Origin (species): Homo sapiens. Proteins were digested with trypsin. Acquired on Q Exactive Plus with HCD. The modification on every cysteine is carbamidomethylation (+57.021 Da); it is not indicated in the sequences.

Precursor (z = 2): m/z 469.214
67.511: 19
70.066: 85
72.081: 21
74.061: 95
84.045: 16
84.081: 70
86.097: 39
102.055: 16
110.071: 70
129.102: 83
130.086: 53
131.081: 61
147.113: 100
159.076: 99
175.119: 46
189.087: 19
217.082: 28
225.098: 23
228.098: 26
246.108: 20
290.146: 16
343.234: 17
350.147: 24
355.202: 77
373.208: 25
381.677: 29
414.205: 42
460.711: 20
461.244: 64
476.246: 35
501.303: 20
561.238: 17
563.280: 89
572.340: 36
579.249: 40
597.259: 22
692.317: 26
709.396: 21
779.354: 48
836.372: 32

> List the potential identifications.
TGSESSVDR
Confidence in the match: confident, 99%

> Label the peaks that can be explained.
72.081 immonium V, 74.061 a1, 84.045 immonium E-18, 102.055 immonium E, 131.081 a2, 159.076 b2, 175.119 y1, 228.098 b3-18, 246.108 b3, 290.146 y2, 476.246 y4, 563.280 y5, 692.317 y6, 779.354 y7, 836.372 y8